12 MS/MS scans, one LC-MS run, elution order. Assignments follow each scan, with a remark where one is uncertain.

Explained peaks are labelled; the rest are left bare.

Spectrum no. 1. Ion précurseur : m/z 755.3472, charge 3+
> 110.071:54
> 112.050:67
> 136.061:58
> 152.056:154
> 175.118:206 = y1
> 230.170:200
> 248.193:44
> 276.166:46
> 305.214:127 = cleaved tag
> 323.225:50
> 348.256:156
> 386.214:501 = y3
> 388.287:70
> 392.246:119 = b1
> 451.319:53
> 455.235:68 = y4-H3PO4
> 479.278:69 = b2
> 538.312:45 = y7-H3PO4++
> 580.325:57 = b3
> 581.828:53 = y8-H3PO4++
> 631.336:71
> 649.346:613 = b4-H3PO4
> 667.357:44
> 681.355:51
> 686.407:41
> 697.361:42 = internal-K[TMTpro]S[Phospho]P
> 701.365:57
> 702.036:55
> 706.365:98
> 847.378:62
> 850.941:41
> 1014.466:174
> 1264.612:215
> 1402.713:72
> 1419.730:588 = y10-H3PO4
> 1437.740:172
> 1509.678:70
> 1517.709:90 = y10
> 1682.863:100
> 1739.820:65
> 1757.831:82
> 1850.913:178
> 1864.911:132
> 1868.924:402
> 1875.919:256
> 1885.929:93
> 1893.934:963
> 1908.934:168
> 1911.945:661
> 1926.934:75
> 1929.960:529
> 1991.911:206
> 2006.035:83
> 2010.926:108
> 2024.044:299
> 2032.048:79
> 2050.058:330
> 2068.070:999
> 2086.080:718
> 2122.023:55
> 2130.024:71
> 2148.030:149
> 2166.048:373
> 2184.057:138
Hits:
* [TMTpro]-SSTS[Phospho]PC[Carbamidomethyl]STSK[TMTpro]S[Phospho]PNR | probable, 85%
* [TMTpro]-SSTS[Phospho]PC[Carbamidomethyl]ST[Phospho]SK[TMTpro]SPNR | outside chance, 5%
Precursor mass error: -0.2 ppm
Measured neutral mass: 2263.020 Da

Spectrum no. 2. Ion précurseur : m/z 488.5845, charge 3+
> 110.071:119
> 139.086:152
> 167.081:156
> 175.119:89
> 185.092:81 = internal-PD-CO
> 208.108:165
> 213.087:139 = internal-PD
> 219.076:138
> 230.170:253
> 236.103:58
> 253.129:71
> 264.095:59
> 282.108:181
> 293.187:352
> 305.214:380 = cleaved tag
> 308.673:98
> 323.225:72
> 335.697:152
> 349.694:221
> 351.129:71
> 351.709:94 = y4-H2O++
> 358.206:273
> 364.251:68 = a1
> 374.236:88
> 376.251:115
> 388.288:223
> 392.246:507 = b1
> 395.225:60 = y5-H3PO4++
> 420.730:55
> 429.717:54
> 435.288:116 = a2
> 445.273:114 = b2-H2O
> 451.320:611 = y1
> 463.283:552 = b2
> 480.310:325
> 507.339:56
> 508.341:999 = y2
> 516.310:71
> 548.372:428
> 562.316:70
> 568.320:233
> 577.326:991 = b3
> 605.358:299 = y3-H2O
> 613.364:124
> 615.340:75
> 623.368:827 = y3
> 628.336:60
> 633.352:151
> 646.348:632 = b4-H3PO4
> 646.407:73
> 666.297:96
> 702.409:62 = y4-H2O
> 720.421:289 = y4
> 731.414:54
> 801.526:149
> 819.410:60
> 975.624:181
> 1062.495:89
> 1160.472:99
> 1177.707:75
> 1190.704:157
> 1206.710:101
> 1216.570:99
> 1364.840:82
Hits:
* [TMTpro]-SANS[Phospho]PDGK[TMTpro] | secure, 99%
Precursor mass error: +0.2 ppm
Measured neutral mass: 1462.732 Da

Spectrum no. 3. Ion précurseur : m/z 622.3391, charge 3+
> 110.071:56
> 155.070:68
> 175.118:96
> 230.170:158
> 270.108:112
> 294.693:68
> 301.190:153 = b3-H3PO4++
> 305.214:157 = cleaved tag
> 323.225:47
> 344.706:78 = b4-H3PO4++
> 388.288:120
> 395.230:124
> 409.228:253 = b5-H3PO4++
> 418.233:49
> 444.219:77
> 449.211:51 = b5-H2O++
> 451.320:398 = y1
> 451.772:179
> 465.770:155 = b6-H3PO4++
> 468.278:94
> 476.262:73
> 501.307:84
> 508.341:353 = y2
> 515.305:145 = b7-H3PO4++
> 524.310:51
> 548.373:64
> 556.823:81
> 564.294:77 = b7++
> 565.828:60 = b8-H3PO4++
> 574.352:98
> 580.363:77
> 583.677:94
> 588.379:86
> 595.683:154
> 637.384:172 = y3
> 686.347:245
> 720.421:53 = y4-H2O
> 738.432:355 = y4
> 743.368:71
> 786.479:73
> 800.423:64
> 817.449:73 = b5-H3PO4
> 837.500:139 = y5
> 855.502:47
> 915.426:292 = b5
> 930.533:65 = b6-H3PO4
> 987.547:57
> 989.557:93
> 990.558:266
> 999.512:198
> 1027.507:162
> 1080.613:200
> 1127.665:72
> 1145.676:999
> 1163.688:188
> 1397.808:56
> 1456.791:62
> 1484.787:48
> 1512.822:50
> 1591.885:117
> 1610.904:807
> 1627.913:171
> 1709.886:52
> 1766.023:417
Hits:
* [TMTpro]-RAS[Phospho]SEIVTEGK[TMTpro] | probable, 95%
Precursor mass error: +0.1 ppm
Measured neutral mass: 1863.995 Da

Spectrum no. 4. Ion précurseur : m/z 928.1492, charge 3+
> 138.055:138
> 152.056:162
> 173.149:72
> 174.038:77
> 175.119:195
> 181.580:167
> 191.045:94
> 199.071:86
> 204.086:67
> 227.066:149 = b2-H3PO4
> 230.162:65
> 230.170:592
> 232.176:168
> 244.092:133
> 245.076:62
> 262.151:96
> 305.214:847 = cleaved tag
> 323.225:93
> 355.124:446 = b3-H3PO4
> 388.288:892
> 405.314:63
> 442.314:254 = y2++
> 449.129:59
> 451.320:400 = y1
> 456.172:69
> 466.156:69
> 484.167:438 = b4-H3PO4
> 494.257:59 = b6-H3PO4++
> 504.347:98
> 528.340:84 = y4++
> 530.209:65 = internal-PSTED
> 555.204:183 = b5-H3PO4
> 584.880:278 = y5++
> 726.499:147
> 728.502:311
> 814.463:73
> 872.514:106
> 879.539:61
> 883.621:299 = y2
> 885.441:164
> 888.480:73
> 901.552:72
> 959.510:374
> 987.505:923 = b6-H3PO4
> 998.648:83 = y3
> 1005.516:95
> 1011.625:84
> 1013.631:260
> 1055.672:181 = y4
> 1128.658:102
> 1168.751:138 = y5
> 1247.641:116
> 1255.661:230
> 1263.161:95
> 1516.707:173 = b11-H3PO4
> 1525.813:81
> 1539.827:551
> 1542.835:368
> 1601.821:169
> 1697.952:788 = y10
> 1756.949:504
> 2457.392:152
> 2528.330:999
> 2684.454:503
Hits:
* [Acetyl]-S[Phospho]DQEAK[TMTpro]PSTEDLGDK[TMTpro]K[TMTpro] | secure, 99%
Precursor mass error: +0.1 ppm
Measured neutral mass: 2781.426 Da

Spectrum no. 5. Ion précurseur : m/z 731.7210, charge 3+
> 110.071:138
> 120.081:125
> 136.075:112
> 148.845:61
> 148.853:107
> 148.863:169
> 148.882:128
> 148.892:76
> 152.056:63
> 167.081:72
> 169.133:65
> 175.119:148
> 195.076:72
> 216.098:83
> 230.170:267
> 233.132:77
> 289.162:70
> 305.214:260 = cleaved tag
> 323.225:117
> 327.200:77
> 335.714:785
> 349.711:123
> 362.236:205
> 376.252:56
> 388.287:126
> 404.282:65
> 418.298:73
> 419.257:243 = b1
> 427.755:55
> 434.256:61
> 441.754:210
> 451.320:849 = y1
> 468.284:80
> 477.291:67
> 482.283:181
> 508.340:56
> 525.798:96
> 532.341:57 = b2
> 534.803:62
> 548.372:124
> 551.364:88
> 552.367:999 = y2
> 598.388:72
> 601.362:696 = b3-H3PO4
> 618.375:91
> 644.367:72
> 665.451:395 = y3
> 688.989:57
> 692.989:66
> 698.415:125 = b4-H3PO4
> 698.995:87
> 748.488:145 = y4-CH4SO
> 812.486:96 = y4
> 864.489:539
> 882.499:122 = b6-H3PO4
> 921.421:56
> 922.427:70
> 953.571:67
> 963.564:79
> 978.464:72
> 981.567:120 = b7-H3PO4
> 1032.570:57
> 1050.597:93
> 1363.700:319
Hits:
* [TMTpro]-NLS[Phospho]PPSVSSQM[Oxidation]ITK[TMTpro] | secure, 99%
Precursor mass error: +0.1 ppm
Measured neutral mass: 2192.141 Da

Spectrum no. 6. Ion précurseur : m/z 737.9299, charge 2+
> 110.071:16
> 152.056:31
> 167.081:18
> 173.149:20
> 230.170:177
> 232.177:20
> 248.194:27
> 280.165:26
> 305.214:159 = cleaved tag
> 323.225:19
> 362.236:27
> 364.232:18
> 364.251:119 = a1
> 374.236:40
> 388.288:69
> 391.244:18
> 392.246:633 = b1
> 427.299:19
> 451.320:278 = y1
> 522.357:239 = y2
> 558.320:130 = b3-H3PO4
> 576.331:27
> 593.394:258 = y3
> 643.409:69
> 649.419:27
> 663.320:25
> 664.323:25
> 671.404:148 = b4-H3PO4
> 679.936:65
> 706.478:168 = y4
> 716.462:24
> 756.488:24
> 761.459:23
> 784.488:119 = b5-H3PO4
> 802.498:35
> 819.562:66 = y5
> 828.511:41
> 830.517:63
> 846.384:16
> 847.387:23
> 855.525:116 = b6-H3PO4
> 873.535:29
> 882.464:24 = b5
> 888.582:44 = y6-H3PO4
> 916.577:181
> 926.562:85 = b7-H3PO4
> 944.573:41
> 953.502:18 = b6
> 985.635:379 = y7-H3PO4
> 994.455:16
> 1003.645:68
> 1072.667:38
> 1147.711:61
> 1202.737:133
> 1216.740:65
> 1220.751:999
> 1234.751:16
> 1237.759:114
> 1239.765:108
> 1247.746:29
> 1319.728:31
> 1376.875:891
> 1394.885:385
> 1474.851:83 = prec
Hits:
* [TMTpro]-SPS[Phospho]ILAAK[TMTpro] | secure, 98%
Precursor mass error: -0.1 ppm
Measured neutral mass: 1473.845 Da

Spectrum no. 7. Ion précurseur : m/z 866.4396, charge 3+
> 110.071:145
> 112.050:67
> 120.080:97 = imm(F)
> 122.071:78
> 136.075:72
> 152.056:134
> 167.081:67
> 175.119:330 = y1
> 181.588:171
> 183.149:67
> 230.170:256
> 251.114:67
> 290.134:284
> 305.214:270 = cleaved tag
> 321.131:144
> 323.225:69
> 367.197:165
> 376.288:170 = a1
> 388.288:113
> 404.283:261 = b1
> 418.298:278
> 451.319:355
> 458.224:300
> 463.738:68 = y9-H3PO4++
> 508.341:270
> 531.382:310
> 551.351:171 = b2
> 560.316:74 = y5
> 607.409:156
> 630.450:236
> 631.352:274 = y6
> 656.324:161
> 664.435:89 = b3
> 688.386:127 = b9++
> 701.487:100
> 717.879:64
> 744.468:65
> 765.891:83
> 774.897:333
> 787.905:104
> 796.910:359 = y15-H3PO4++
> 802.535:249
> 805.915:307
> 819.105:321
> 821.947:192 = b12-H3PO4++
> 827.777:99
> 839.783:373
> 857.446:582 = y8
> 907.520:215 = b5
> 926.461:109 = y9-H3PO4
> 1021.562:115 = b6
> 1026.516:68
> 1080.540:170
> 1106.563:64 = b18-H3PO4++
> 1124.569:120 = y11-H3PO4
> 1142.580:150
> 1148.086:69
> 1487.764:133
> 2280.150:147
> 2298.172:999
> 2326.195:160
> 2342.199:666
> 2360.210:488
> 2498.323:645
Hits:
* [TMTpro]-VFLQDNPTRPTS[Phospho]PEAGNTLR | secure, 98%
Precursor mass error: -0.1 ppm
Measured neutral mass: 2596.297 Da

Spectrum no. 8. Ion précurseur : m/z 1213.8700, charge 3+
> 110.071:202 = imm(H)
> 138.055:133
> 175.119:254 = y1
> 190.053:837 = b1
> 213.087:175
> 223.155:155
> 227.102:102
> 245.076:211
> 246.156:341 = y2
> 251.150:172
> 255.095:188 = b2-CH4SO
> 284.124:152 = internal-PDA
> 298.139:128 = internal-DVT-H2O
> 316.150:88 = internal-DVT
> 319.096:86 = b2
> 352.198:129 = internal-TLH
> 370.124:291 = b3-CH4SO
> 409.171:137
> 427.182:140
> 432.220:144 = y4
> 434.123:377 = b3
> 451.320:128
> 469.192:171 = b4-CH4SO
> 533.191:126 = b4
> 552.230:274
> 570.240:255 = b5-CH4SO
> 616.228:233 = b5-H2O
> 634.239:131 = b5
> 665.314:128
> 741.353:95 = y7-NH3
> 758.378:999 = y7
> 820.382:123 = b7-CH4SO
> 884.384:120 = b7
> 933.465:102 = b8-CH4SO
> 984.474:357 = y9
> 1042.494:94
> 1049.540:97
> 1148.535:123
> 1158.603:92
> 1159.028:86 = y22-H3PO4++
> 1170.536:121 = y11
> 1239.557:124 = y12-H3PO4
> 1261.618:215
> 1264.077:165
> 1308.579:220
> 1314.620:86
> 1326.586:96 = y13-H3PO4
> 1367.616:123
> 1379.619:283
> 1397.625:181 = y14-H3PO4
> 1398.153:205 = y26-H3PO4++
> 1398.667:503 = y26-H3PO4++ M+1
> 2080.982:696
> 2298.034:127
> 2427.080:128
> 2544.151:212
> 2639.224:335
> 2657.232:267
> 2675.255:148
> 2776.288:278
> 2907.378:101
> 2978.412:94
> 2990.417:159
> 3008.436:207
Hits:
* [Acetyl]-M[Oxidation]EDVTLHIVERPYSGFPDASS[Phospho]EGPEPTQGEAR | probable, 90%
* [Acetyl]-M[Oxidation]EDVTLHIVERPYSGFPDAS[Phospho]SEGPEPTQGEAR | outside chance, 5%
Precursor mass error: +0.3 ppm
Measured neutral mass: 3638.588 Da

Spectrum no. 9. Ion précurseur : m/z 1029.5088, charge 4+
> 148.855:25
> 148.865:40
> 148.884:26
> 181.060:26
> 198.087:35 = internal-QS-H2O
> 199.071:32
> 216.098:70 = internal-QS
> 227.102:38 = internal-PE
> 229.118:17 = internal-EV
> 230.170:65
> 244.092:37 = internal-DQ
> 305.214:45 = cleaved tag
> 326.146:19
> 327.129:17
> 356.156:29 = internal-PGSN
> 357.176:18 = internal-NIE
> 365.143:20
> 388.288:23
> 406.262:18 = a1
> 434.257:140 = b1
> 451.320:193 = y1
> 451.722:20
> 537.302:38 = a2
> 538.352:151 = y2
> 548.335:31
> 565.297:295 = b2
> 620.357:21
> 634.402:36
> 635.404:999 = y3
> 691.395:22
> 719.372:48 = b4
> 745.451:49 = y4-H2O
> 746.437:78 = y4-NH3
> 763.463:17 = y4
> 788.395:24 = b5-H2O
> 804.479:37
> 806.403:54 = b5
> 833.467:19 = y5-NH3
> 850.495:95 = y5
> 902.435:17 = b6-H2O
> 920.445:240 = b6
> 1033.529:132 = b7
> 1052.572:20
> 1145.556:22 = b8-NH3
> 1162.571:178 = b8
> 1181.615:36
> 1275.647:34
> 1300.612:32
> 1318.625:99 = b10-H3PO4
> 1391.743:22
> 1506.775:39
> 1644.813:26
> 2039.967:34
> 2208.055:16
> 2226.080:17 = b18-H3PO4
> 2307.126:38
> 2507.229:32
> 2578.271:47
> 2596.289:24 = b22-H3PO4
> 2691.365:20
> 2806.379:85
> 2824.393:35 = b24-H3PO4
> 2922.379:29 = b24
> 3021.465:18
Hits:
* [TMTpro]-EMPGSNIESS[Phospho]PEVEERPAVLSALDQSQSQPSK[TMTpro] | favoured, 75%
* [TMTpro]-EMPGSNIES[Phospho]SPEVEERPAVLSALDQSQSQPSK[TMTpro] | outside chance, 10%
* [TMTpro]-EMPGSNIESSPEVEERPAVLS[Phospho]ALDQSQSQPSK[TMTpro] | outside chance, 5%
* [TMTpro]-EMPGSNIESSPEVEERPAVLSALDQS[Phospho]QSQPSK[TMTpro] | outside chance, 5%
Measured neutral mass: 4114.006 Da

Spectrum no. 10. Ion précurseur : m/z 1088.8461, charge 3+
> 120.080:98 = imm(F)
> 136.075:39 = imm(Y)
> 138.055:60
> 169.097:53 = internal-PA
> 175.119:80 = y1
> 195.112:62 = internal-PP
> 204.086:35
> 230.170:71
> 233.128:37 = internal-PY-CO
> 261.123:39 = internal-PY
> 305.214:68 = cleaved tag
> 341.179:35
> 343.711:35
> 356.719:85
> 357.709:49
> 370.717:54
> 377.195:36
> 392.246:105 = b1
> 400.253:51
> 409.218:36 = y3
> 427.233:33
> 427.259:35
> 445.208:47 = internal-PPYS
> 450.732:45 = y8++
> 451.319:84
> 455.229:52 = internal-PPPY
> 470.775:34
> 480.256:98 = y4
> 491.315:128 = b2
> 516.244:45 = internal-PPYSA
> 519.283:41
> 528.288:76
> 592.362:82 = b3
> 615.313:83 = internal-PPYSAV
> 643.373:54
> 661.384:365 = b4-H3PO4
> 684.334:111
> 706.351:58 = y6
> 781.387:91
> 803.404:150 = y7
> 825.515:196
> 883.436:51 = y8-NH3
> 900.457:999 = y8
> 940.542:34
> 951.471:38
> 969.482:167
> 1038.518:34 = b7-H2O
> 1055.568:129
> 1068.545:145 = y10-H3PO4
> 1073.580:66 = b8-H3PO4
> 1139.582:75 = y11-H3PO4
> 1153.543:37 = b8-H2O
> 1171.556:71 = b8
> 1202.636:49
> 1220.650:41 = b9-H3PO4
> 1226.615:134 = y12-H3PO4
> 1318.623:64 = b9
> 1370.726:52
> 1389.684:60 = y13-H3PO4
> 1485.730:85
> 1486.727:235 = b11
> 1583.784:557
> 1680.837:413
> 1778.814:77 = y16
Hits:
* [TMTpro]-SVTS[Phospho]PISDFPAPPPYSAVS[Phospho]PPPEAFSR | probable, 90%
* [TMTpro]-SVTSPIS[Phospho]DFPAPPPYSAVS[Phospho]PPPEAFSR | outside chance, 5%
Precursor mass error: +0.3 ppm
Measured neutral mass: 3263.516 Da

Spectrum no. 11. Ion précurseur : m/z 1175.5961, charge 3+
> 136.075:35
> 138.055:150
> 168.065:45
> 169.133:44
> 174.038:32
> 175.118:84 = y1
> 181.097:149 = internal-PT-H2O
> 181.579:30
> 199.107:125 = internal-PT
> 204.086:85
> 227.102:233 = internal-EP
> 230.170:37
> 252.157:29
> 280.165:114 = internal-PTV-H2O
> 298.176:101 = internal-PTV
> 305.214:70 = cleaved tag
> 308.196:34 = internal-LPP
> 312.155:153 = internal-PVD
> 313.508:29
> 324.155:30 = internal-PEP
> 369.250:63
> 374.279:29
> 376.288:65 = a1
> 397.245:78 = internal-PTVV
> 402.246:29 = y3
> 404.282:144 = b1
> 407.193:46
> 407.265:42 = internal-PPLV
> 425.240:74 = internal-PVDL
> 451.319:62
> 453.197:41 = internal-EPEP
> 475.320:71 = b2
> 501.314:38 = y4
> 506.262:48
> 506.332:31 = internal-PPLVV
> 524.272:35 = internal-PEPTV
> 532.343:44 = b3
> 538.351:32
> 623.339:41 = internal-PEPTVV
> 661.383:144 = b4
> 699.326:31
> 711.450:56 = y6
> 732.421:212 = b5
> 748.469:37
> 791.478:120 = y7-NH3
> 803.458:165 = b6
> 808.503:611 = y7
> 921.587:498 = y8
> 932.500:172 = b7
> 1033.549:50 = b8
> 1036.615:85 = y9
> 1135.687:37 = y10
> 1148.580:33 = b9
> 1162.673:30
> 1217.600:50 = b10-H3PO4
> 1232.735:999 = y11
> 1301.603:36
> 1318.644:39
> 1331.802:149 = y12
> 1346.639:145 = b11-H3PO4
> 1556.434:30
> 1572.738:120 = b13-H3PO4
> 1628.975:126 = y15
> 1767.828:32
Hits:
* [TMTpro]-VAGEAAETDS[Phospho]EPEPEPTVVPVDLPPLVVQR | secure, 99%
Precursor mass error: +0.1 ppm
Measured neutral mass: 3523.766 Da

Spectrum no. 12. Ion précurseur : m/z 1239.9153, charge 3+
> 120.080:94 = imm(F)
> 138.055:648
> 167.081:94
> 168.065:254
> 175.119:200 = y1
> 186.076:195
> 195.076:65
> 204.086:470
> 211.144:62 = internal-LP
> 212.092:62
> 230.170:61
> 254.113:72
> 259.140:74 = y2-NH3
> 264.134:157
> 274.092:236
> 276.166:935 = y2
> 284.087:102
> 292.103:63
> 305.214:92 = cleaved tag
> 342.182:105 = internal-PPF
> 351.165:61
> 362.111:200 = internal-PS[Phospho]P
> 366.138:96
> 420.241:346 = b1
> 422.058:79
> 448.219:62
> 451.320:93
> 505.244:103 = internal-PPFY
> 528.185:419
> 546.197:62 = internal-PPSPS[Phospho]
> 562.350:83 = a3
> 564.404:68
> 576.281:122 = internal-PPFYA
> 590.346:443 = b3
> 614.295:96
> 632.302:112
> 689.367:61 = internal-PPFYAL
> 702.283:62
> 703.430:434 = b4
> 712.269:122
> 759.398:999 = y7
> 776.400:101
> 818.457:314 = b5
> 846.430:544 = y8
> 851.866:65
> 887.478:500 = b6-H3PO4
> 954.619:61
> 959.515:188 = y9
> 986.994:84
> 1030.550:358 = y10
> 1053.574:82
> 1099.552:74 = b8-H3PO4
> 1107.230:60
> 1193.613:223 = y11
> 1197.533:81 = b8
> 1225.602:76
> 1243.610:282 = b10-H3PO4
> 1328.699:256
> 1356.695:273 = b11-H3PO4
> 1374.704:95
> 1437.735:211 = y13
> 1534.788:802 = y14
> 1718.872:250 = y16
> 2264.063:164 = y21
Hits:
* [TMTpro]-DGLLDS[Phospho]PDSGLPPSPS[Phospho]PSPPFYALSPGTLDTR | uncertain, 60%
* [TMTpro]-DGLLDS[Phospho]PDSGLPPS[Phospho]PSPSPPFYALSPGTLDTR | outside chance, 35%
Measured neutral mass: 3716.724 Da

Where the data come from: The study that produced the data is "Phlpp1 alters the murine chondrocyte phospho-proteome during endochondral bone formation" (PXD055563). The sample under study is from Mus musculus. Recorded for this sample: material: chondrocytes; extract: phosphopeptide enriched (Fe-NTA); fraction: 04. Proteins were cut into peptides with trypsin. Data were collected on Orbitrap Fusion Lumos.